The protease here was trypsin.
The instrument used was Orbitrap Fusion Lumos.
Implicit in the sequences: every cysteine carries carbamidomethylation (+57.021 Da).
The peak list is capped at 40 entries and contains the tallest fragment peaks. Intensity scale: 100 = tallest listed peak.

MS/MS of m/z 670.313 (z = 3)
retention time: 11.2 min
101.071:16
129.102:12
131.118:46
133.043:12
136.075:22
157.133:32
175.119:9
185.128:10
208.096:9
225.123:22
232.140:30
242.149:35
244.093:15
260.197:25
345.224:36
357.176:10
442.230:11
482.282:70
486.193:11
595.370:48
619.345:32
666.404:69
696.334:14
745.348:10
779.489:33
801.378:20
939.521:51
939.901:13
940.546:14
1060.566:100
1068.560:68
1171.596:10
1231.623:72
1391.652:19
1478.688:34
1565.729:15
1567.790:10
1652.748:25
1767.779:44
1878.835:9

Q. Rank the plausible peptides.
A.
1) LQDSSSCYECLALHLGR (confidence 99%)

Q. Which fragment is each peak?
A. immonium Q = 101.07, immonium C(cam) = 133.04, immonium Y = 136.08, internal LA-CO = 157.13, y1 = 175.12, internal LA = 185.13, b2-NH3 = 225.12, y2 = 232.14, b2 = 242.15, internal QD = 244.09, y3 = 345.22, b3 = 357.18, y4 = 482.28, y5 = 595.37, y6 = 666.40, y11++ = 696.33, y7 = 779.49, y8 = 939.52, y16-NH3++ = 939.90, y9 = 1068.56, y10 = 1231.62, y11 = 1391.65, y12 = 1478.69, y13 = 1565.73, y14 = 1652.75, y15 = 1767.78

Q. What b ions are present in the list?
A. b2 and b3.